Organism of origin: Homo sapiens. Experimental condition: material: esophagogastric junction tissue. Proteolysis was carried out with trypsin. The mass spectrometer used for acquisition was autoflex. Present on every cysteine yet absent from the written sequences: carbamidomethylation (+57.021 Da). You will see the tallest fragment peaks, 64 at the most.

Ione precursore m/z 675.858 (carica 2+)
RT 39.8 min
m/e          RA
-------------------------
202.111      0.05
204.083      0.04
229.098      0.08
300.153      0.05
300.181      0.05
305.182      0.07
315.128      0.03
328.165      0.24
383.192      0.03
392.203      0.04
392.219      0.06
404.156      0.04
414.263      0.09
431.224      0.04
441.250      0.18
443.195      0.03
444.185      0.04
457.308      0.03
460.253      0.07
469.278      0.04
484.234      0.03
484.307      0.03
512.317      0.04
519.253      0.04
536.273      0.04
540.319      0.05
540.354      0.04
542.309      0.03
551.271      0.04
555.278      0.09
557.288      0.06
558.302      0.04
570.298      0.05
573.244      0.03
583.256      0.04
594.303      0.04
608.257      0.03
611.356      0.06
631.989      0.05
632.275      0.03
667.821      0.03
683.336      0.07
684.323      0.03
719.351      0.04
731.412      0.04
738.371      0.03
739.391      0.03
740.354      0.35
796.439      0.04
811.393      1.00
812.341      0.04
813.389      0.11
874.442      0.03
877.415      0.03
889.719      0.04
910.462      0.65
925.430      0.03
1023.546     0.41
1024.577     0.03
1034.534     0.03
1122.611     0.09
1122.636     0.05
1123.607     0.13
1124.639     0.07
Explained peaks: 305.182 y3 +TGK; 392.219 y4 +S; 555.278 y5 +Y; 683.336 y6 +Q; 740.354 y7 +G; 811.393 y8 +A; 910.462 y9 +V; 1023.546 y10 +L; 1122.611 y11 +V; 229.098 b2 +PM; 328.165 b3 +V; 441.250 b4 +L; 540.319 b5 +V; 611.356 b6 +A; 796.439 b8 +GQ
Likeliest peptide: PMVLVAGQYSTGK
P(correct): 99%
Other contenders: n/a
Mods: none | Theoretical neutral mass: 1349.7013 Da | Matched intensity: 62% | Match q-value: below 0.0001 | Source protein: EH domain-containing protein 2 (EHD2, Q9NZN4) | Neutral mass: 1349.701 Da | Order taken from the database: P1-M2, T11-K13